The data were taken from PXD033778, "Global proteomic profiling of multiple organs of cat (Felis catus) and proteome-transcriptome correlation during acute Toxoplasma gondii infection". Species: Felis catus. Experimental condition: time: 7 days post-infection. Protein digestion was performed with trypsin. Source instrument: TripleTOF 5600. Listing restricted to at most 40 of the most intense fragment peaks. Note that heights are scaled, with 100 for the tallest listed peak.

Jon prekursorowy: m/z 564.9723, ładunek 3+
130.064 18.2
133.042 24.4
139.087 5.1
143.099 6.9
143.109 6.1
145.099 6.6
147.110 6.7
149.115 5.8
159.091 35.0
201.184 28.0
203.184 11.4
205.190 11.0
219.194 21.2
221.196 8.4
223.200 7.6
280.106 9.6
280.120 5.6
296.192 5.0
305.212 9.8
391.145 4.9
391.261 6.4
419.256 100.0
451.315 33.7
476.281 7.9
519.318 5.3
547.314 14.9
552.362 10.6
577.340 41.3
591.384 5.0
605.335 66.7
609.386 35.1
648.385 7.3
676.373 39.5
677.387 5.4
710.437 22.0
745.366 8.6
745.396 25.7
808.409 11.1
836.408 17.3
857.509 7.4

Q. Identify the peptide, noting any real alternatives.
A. (+304.21)-NWAC(+57.02)FTGTK(+304.21) (99%)

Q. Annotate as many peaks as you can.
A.
451.315  y1+
552.362  y2+
609.386  y3+
710.437  y4+
857.509  y5+
419.256  b1+
605.335  b2+
676.373  b3+
836.408  b4+
591.384  y3-H2O+
296.192  y3-H2O++
391.261  a1+
577.340  a2+
648.385  a3+
808.409  a4+
133.042  immonium C(cam)
159.091  immonium W
305.212  cleaved tag

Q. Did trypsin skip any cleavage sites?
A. Zero.

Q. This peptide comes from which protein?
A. Dipeptidyl peptidase 1 (CTSC, A0ABI7Y3X7), residues 133 to 141.

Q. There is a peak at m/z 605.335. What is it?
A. m/z 605.335 = b2+; the first 2 residues (NW), charge 1+.